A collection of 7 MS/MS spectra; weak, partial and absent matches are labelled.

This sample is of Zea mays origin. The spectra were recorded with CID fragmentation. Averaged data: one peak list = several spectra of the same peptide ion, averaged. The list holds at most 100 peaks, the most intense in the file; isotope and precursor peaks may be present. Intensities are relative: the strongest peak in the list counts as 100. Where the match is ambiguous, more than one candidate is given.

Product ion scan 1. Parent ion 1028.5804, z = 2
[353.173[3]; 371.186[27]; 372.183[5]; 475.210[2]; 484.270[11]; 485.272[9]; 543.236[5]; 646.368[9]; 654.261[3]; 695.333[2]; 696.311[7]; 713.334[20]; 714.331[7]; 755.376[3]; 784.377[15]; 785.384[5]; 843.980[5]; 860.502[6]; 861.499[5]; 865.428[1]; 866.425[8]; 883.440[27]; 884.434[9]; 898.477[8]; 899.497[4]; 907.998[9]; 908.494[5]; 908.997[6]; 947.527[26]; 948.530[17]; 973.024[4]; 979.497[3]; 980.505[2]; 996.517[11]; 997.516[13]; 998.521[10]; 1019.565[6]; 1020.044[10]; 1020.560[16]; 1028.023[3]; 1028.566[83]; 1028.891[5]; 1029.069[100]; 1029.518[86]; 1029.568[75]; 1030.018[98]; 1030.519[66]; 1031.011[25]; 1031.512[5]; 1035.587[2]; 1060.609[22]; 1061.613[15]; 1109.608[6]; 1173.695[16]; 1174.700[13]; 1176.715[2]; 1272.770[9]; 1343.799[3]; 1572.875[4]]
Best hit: LQELNN(deam)AVIISTITGDLIK
Match confidence: 70%
Other contenders: LQELN(deam)NAVIISTITGDLIK - 25%
The site of the modification is ambiguous.
Marked peaks for the first candidate:
m/z 1029.069: prec^2 13C
m/z 1028.566: prec^2
m/z 1029.568: prec^2 13C2
m/z 883.440: b8
m/z 371.186: b3
m/z 947.527: y9
m/z 1060.609: y10
m/z 713.334: b6
m/z 948.530: y9 13C
m/z 1020.560: prec-NH3^2 13C
m/z 1173.695: y11
m/z 1061.613: y10 13C
m/z 784.377: b7
m/z 997.516: b9 13C
m/z 1174.700: y11 13C
m/z 996.517: b9
m/z 484.270: b4
m/z 1020.044: prec-NH3^2
m/z 998.521: b9 13C2
m/z 646.368: y6
m/z 907.998: y17^2
m/z 1272.770: y12
m/z 884.434: b8 13C
m/z 866.425: b8-NH3
m/z 696.311: b6-NH3
m/z 714.331: b6 13C
m/z 908.997: y17^2 13C2
m/z 860.502: y8
m/z 1109.608: b10
m/z 1019.565: prec-H2O^2
m/z 908.494: y17^2 13C
m/z 861.499: y8 13C
m/z 372.183: b3 13C
m/z 785.384: b7 13C
m/z 1572.875: y15
m/z 899.497: y17-NH3^2
m/z 1343.799: y13
m/z 353.173: b3-H2O
m/z 979.497: b9-NH3
m/z 980.505: b9-NH3 13C
m/z 695.333: b6-H2O
m/z 865.428: b8-H2O

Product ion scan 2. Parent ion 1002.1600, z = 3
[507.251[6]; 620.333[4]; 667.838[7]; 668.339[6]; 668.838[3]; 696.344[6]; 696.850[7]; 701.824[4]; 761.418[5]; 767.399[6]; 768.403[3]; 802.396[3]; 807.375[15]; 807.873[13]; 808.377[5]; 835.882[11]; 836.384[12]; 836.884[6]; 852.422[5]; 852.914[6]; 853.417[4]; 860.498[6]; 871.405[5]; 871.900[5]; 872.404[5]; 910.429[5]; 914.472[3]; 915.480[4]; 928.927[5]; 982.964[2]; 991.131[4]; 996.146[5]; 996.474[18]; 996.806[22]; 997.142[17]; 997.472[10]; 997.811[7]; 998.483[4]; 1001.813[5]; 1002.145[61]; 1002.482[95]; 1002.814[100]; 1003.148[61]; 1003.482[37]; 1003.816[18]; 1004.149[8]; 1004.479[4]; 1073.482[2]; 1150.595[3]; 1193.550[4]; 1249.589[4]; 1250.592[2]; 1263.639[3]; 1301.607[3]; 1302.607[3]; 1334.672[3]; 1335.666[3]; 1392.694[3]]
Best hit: LVHTGPGVVSMANAGPNTN(deam)GSQFFIC(cam)TVK
Match confidence: 75%
Other contenders: LVHTGPGVVSMANAGPNTNGSQ(deam)FFIC(cam)TVK - 10%
The site of the modification is ambiguous.
Marked peaks for the first candidate:
m/z 1002.814: prec^3 13C2
m/z 1002.482: prec^3 13C
m/z 1003.148: prec^3 13C3
m/z 1002.145: prec^3
m/z 996.806: prec-NH3^3 13C
m/z 996.474: prec-NH3^3
m/z 997.142: prec-NH3^3 13C2
m/z 807.375: y14^2
m/z 807.873: y14^2 13C
m/z 836.384: y15^2 13C
m/z 835.882: y15^2
m/z 997.472: prec-NH3^3 13C3
m/z 667.838: b14^2
m/z 696.850: b15^2 13C
m/z 507.251: y4
m/z 696.344: b15^2
m/z 668.339: b14^2 13C
m/z 836.884: y15^2 13C2
m/z 860.498: b9
m/z 852.914: b18^2 13C
m/z 767.399: y6
m/z 996.146: prec-H2O^3
m/z 808.377: y14^2 13C2
m/z 761.418: b8
m/z 871.900: y16^2 13C
m/z 852.422: b18^2
m/z 872.404: y16^2 13C2
m/z 871.405: y16^2
m/z 853.417: b18^2 13C2
m/z 915.480: y7 13C
m/z 620.333: y5
m/z 1249.589: b25^2
m/z 701.824: y12^2
m/z 914.472: y7
m/z 668.838: b14^2 13C2
m/z 1335.666: b14 13C
m/z 768.403: y6 13C
m/z 1301.607: y11
m/z 1334.672: b14
m/z 1302.607: y11 13C
m/z 1263.639: b13

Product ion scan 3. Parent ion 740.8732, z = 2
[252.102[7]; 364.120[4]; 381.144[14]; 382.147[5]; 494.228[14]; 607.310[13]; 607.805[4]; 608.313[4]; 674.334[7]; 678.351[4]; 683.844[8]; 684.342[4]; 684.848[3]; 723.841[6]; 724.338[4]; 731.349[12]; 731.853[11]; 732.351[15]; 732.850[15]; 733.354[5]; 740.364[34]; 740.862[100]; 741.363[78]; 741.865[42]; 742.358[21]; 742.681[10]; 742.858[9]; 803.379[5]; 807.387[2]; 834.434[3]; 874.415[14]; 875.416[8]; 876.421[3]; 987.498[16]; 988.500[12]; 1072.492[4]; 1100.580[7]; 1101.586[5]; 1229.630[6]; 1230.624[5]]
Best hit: NHEILAEEIQER
Match confidence: 99%
Other contenders: none close
Marked peaks:
m/z 740.862: prec^2
m/z 741.363: prec^2 13C
m/z 741.865: prec^2 13C2
m/z 742.358: prec^2 13C3
m/z 987.498: y8
m/z 732.850: prec-NH3^2 13C
m/z 732.351: prec-NH3^2
m/z 381.144: b3
m/z 874.415: y7
m/z 494.228: b4
m/z 607.310: b5
m/z 988.500: y8 13C
m/z 683.844: y11^2
m/z 875.416: y7 13C
m/z 252.102: b2
m/z 1100.580: y9
m/z 674.334: y5
m/z 1229.630: y10
m/z 733.354: prec-NH3^2 13C2
m/z 1101.586: y9 13C
m/z 803.379: y6
m/z 382.147: b3 13C
m/z 1230.624: y10 13C
m/z 608.313: b5 13C
m/z 364.120: b3-NH3
m/z 684.342: y11^2 13C
m/z 678.351: b6
m/z 876.421: y7 13C2
m/z 684.848: y11^2 13C2
m/z 807.387: b7

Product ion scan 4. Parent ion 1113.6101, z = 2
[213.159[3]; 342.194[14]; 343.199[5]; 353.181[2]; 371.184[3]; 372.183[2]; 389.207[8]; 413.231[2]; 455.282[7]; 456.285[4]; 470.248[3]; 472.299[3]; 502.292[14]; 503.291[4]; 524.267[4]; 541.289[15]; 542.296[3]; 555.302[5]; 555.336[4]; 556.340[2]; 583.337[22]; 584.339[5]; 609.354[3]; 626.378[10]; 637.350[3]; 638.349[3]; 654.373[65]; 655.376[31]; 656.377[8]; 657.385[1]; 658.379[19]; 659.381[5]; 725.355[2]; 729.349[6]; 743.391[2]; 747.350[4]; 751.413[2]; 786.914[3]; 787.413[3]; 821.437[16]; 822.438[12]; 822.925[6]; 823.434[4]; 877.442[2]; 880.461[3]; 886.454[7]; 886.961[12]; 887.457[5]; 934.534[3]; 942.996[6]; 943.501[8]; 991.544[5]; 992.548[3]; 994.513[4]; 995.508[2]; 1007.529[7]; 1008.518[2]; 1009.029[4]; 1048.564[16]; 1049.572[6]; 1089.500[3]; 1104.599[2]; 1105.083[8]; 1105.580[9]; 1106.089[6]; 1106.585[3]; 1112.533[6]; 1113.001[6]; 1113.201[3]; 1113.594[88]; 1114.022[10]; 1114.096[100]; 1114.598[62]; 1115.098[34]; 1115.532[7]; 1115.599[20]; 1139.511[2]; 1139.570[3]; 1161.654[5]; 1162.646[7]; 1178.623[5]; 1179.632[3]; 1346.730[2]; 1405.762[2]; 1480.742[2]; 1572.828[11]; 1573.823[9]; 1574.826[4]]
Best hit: LVEIQAPENALGGIYGVLNQK
Match confidence: 99%
Other contenders: none close
Marked peaks:
m/z 1114.096: prec^2 13C
m/z 1113.594: prec^2
m/z 654.373: b6
m/z 1114.598: prec^2 13C2
m/z 1115.098: prec^2 13C3
m/z 655.376: b6 13C
m/z 583.337: b5
m/z 658.379: y6
m/z 821.437: y7
m/z 1048.564: y10
m/z 502.292: y4
m/z 342.194: b3
m/z 822.438: y7 13C
m/z 886.961: y17^2 13C
m/z 1572.828: y15
m/z 626.378: a6
m/z 1105.580: prec-NH3^2 13C
m/z 1573.823: y15 13C
m/z 389.207: y3
m/z 1105.083: prec-NH3^2
m/z 656.377: b6 13C2
m/z 943.501: y18^2 13C
m/z 1007.529: y19^2
m/z 455.282: b4
m/z 886.454: y17^2
m/z 1049.572: y10 13C
m/z 942.996: y18^2
m/z 1106.089: prec-NH3^2 13C2
m/z 343.199: b3 13C
m/z 659.381: y6 13C
m/z 991.544: y9
m/z 584.339: b5 13C
m/z 887.457: y17^2 13C2
m/z 1178.623: b11
m/z 1161.654: y11
m/z 456.285: b4 13C
m/z 555.336: a5
m/z 823.434: y7 13C2
m/z 503.291: y4 13C
m/z 994.513: b9
m/z 1574.826: y15 13C2
m/z 1179.632: b11 13C
m/z 470.248: int. VEIQ
m/z 1106.585: prec-NH3^2 13C3
m/z 637.350: b6-NH3
m/z 787.413: y15^2 13C
m/z 213.159: b2
m/z 786.914: y15^2
m/z 880.461: b8
m/z 371.184: int. EIQ
m/z 992.548: y9 13C
m/z 638.349: b6-NH3 13C
m/z 934.534: y8
m/z 751.413: b7
m/z 1104.599: prec-H2O^2
m/z 556.340: a5 13C
m/z 1346.730: y13
m/z 995.508: b9 13C
m/z 372.183: y3-NH3
m/z 353.181: int. EIQ-H2O
m/z 1405.762: b14
m/z 877.442: y17-H2O^2
m/z 657.385: b6 13C3

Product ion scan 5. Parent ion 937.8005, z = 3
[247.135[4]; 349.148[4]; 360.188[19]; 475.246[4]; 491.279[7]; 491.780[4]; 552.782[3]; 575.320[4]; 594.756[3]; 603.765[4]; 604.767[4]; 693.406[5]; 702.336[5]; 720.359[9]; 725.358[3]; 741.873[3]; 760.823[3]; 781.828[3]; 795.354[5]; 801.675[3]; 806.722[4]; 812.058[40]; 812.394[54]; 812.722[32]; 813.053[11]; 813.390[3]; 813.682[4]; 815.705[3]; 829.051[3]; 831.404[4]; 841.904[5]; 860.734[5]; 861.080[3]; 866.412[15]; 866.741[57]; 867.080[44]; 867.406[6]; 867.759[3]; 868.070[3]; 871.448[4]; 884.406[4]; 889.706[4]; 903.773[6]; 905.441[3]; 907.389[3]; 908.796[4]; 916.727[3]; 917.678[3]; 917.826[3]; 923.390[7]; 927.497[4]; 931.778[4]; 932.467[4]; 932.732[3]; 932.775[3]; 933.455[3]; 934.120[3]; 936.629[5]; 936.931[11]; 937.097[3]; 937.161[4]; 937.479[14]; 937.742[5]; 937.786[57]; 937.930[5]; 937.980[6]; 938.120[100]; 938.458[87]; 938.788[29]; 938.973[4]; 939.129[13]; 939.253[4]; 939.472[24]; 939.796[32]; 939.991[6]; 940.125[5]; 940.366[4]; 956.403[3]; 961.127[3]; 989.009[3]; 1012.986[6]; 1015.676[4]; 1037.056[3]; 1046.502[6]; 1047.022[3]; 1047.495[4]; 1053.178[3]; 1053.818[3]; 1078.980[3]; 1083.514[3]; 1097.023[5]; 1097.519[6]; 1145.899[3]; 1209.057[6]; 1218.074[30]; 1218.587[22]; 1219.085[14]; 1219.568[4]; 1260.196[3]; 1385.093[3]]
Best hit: LTYPSGTATAMLINSFHTTTGAELADK
Match confidence: 90%
Other contenders: none close
Marked peaks:
m/z 938.120: prec^3 13C
m/z 938.458: prec^3 13C2
m/z 937.786: prec^3
m/z 812.394: y24^3 13C
m/z 812.058: y24^3
m/z 812.722: y24^3 13C2
m/z 938.788: prec^3 13C3
m/z 360.188: b3-H2O
m/z 866.412: y25^3
m/z 813.053: y24^3 13C3
m/z 720.359: b7
m/z 1046.502: y20^2
m/z 1209.057: y24-NH3^2
m/z 1097.519: y21^2 13C
m/z 1097.023: y21^2
m/z 702.336: b7-H2O
m/z 475.246: b4
m/z 931.778: prec-H2O^3
m/z 1083.514: b21^2
m/z 905.441: y9

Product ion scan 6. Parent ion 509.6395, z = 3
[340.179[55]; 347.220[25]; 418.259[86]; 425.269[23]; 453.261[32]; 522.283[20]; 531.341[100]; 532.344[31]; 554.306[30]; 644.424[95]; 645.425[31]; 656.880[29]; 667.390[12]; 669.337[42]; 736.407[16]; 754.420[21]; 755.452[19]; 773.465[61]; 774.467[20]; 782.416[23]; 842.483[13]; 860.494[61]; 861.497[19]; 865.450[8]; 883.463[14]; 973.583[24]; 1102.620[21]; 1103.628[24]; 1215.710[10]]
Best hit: LTPLELSELIASIK
Match confidence: 99%
Other contenders: none close
Marked peaks:
m/z 531.341: y5
m/z 644.424: y6
m/z 418.259: y4
m/z 773.465: y7
m/z 860.494: y8
m/z 340.179: int. PLE
m/z 669.337: int. PLELSE
m/z 453.261: int. PLEL
m/z 532.344: y5 13C
m/z 645.425: y6 13C
m/z 554.306: b5
m/z 656.880: y12^2
m/z 347.220: y3
m/z 1103.628: y10 13C
m/z 973.583: y9
m/z 425.269: b4
m/z 1102.620: y10
m/z 754.420: b7
m/z 774.467: y7 13C
m/z 755.452: y7-H2O
m/z 861.497: y8 13C
m/z 736.407: b7-H2O
m/z 883.463: b8
m/z 842.483: y8-H2O
m/z 667.390: b6
m/z 1215.710: y11
m/z 865.450: b8-H2O

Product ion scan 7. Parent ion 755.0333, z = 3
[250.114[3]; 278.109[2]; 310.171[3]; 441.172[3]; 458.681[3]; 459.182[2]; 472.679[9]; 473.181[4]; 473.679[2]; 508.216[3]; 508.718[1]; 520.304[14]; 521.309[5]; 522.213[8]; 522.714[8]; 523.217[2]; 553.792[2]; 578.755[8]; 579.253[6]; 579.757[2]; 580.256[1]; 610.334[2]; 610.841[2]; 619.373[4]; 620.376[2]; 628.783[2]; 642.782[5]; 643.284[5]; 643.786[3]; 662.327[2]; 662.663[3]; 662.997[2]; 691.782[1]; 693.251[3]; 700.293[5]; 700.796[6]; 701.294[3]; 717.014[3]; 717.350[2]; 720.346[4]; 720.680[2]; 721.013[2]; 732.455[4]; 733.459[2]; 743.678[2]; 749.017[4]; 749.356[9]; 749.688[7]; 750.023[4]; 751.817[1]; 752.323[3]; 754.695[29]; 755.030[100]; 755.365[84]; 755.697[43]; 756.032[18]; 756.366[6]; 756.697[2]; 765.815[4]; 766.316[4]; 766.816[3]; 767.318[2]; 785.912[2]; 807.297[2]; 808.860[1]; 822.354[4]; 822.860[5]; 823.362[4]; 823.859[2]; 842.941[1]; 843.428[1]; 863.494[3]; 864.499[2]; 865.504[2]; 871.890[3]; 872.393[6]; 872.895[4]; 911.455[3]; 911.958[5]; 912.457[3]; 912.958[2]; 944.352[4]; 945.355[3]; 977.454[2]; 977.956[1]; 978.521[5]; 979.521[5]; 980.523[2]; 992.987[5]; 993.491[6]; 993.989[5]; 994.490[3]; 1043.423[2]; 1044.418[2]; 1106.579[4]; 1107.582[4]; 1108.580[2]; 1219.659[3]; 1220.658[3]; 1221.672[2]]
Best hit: NYYHDNHVIQ(deam)DMLVPLYK
Match confidence: 99%
Other contenders: none close
Marked peaks:
m/z 755.030: prec^3
m/z 755.365: prec^3 13C
m/z 755.697: prec^3 13C2
m/z 756.032: prec^3 13C3
m/z 520.304: y4
m/z 472.679: b7^2
m/z 749.356: prec-NH3^3
m/z 522.213: b8^2
m/z 522.714: b8^2 13C
m/z 578.755: b9^2
m/z 749.688: prec-NH3^3 13C
m/z 579.253: b9^2 13C
m/z 700.796: b11^2
m/z 872.393: b14^2
m/z 521.309: y4 13C
m/z 911.958: y15^2
m/z 822.860: b13^2
m/z 978.521: y8
m/z 643.284: b10^2
m/z 979.521: y8 13C
m/z 944.352: b7
m/z 749.017: prec-H2O^3
m/z 750.023: prec-NH3^3 13C2
m/z 872.895: b14^2 13C
m/z 732.455: y6
m/z 1107.582: y9
m/z 766.316: b12^2
m/z 473.181: b7^2 13C
m/z 823.362: b13^2 13C
m/z 619.373: y5
m/z 912.457: y15^2 13C
m/z 693.251: b5
m/z 701.294: b11^2 13C
m/z 945.355: b7 13C
m/z 441.172: b3
m/z 766.816: b12^2 13C
m/z 643.786: b10^2 13C
m/z 250.114: a2
m/z 310.171: y2
m/z 662.663: y16^3
m/z 863.494: y7
m/z 717.014: y17^3
m/z 523.217: b8^2 13C2
m/z 733.459: y6 13C
m/z 278.109: b2
m/z 579.757: b9^2 13C2
m/z 1043.423: b8
m/z 662.997: y16^3 13C
m/z 1108.580: y9 13C
m/z 620.376: y5 13C
m/z 980.523: y8 13C2
m/z 912.958: y15^2 13C2
m/z 864.499: y7 13C
m/z 807.297: b6
m/z 1044.418: b8 13C
m/z 610.841: y10^2
m/z 823.859: b13^2 13C2
m/z 473.679: b7^2 13C2
m/z 717.350: y17^3 13C
m/z 785.912: y13^2
m/z 865.504: y7 13C2
m/z 767.318: b12^2 13C2
m/z 977.454: b16^2
m/z 977.956: b16^2 13C
m/z 691.782: b11-H2O^2
m/z 580.256: b9^2 13C3
m/z 843.428: y14^2